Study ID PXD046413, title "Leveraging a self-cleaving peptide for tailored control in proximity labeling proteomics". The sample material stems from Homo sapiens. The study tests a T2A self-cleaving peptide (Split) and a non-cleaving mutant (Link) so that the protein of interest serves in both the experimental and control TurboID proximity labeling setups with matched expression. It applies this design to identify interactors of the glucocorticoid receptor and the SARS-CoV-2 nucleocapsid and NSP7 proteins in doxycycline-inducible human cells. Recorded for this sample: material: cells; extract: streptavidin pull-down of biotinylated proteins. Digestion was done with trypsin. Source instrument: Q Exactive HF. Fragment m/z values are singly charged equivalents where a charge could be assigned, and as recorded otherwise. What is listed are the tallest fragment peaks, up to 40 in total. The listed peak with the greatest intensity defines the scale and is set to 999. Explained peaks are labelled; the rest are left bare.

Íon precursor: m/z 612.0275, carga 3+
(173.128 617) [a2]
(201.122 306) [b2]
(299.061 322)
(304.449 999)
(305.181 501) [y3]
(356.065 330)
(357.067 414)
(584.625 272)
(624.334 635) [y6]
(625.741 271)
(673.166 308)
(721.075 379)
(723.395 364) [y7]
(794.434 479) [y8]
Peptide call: VTATVAGLTLLAVGVYSAK
Certainty: 0.90
Also possible: -
Mods: none | Calculated monoisotopic mass: 1833.0612 Da | Precursor mass error: -0.3 ppm | Matched intensity: 47% | Bond coverage: 5 of 18 | Measured neutral mass: 1833.061 Da